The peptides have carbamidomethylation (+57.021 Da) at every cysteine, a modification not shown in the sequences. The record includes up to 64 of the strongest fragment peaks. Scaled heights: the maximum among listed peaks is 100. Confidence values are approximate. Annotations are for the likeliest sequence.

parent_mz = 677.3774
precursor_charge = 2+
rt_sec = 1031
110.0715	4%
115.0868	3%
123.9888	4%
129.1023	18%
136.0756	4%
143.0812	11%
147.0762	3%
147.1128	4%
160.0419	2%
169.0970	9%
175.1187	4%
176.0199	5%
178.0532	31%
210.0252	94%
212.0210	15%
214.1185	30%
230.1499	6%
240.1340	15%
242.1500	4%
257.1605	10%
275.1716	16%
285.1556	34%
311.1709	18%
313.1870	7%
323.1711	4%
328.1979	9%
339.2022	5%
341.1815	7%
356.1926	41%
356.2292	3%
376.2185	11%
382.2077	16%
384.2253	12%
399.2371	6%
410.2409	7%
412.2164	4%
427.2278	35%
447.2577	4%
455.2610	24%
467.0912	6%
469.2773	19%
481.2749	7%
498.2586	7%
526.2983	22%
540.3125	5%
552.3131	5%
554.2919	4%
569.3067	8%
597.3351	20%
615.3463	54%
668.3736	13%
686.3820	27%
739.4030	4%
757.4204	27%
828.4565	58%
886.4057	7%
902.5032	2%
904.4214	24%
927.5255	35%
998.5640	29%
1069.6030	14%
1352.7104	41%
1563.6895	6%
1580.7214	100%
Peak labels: 115.0868 -> a2; 143.0812 -> b2; 147.0762 -> y1; 169.0970 -> int AP; 214.1185 -> b3; 230.1499 -> int TK; 240.1340 -> int AAP; 242.1500 -> int AAV; 257.1605 -> y2-H2O; 275.1716 -> y2; 285.1556 -> b4; 311.1709 -> int AAAP; 313.1870 -> int AAAV; 328.1979 -> a5; 341.1815 -> int PAAT; 356.1926 -> b5; 376.2185 -> y3; 399.2371 -> a6; 427.2278 -> b6; 447.2577 -> y4; 455.2610 -> y10-H2O 2+; 469.2773 -> int PAATK; 526.2983 -> b7; 597.3351 -> b8; 615.3463 -> y6; 668.3736 -> b9; 686.3820 -> y7; 739.4030 -> b10; 757.4204 -> y8; 828.4565 -> y9; 927.5255 -> y10; 998.5640 -> y11; 1069.6030 -> y12
Call: AAAAAAVAAAPAATKQ
Assignment confidence: very high
Lower-ranked matches: -
Modified residues: none | Mass error: -0.7 ppm | Cleavages seen: 13 of 15 | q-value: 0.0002 | Organism: Acanthamoeba castellanii | Residues whose order the peaks leave open: P11-A12

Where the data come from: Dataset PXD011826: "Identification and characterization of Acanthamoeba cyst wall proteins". In terms of species, the sample is from Acanthamoeba castellanii str. Neff. Protease used: trypsin.